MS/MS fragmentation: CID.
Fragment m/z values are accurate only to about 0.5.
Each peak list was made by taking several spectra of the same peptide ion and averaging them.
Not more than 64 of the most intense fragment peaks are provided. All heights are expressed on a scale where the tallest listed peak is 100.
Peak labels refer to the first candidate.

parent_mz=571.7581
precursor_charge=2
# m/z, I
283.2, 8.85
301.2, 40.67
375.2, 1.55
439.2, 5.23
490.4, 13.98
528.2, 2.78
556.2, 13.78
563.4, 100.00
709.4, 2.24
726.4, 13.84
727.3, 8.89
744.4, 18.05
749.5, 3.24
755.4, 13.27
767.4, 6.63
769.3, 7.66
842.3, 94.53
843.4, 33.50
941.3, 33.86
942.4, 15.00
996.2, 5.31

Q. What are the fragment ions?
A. 283.2 = b3-H2O; 301.2 = b3; 556.2 = b6-H3PO4; 744.4 = y7-H3PO4; 755.4 = y6; 769.3 = b7; 842.3 = y7; 843.4 = y7 13C; 941.3 = y8; 942.4 = y8 13C; 996.2 = b9

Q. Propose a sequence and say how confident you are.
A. NSVSS[Phospho]VDINK
Confidence: 90%
Not ruled out: NSVS[Phospho]SVDINK (5%)

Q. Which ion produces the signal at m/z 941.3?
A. The ion y8 gives the peak at m/z 941.3; it corresponds to the last 8 residues (VSSVDINK), charge 1+.